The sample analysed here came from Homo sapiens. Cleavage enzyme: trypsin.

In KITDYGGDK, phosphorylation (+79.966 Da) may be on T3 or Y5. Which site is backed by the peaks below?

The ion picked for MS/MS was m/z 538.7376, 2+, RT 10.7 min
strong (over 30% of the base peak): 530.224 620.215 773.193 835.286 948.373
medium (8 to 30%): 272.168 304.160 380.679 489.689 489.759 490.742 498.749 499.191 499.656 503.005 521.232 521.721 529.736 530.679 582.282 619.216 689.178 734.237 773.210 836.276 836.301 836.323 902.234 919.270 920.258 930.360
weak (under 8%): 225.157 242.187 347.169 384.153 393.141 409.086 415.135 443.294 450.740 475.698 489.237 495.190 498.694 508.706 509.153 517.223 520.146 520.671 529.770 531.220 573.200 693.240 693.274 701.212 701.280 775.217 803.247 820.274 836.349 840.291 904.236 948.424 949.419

Localization to Y5 is in line with y5 at 619.216 and y6 at 734.237; localization to T3 is not. Modification site Y5, peptide KITDY[Phospho]GGDK.

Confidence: 0.99
Fragment assignments: 835.286 y7 | 948.373 y8 | 530.224 precursor-NH3^2 | 930.360 b8 | 619.216 y5 | 529.736 precursor-H2O^2 | 734.237 y6 | 225.157 b2-NH3 | 242.187 b2 | 701.280 b5